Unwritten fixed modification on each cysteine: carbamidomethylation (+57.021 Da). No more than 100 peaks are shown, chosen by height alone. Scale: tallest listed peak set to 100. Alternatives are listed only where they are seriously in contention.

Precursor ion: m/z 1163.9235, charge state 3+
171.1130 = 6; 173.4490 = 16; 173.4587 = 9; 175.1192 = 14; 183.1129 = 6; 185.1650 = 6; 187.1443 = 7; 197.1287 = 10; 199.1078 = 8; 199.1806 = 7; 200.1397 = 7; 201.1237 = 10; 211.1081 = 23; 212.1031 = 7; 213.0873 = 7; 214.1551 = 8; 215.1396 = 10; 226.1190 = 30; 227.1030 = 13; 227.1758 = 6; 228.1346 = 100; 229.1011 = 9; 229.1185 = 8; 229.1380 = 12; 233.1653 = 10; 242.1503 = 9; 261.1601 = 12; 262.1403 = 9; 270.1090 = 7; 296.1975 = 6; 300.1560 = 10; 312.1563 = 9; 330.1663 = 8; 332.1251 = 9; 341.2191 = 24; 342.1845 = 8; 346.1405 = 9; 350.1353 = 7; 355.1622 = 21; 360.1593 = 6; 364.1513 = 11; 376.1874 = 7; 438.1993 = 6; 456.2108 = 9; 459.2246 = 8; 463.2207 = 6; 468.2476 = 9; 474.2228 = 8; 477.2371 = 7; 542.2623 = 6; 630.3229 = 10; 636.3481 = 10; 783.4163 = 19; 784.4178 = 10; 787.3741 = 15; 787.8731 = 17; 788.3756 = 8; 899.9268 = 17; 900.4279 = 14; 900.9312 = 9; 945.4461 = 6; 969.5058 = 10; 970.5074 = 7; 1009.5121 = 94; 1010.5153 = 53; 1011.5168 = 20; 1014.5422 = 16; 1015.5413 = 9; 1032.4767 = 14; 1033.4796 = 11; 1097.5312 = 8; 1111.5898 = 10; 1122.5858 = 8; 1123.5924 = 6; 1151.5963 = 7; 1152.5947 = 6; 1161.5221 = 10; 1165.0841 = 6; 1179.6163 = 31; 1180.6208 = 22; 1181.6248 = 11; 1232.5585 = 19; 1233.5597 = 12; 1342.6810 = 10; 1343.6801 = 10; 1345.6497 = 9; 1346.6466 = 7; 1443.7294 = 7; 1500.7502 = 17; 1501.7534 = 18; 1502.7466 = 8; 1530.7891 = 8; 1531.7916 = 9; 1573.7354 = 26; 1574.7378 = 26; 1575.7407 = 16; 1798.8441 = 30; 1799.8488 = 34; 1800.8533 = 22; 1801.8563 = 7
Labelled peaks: 175.12 is y1; 636.35 is y6; 783.42 is y7; 1009.51 is y9; 1179.62 is y11; 1342.68 is y12; 1443.73 is y13; 1500.75 is y14; 261.16 is b2; 233.17 is a2; 300.16 is internal EIG; 312.16 is internal ESL-H2O; 330.17 is internal ESL; 355.16 is internal PEQ; 456.21 is internal TPEQ; 468.25 is internal PEQI; 784.42 is y7 isotope; 1010.52 is y9 isotope; 1011.52 is y9 2nd isotope; 1180.62 is y11 isotope; 1181.62 is y11 2nd isotope; 1343.68 is y12 isotope; 1501.75 is y14 isotope; 1502.75 is y14 2nd isotope
Suggested sequence: IFSSTESLGVTPEQIGTEIGTYGIPEFGTGFVR [0.90]
Intensity explained: 32%
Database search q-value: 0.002
Source protein: DNA polymerase III PolC-type (polC, D5RFY0)
Species: Fusobacterium nucleatum
Observed mass: 3488.749 Da
Order taken from the database: I1-F2, S3-I19, G23-I24, P25-E26, G28-V32

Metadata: Sample organism: Fusobacterium nucleatum subsp. nucleatum ATCC 23726. Sample details: strain: ATCC 23726; material: cells; genome: NZ_CP028109.1. Peptides were generated by digestion with trypsin. Tandem mass spectra were obtained on Orbitrap Fusion by means of HCD fragmentation.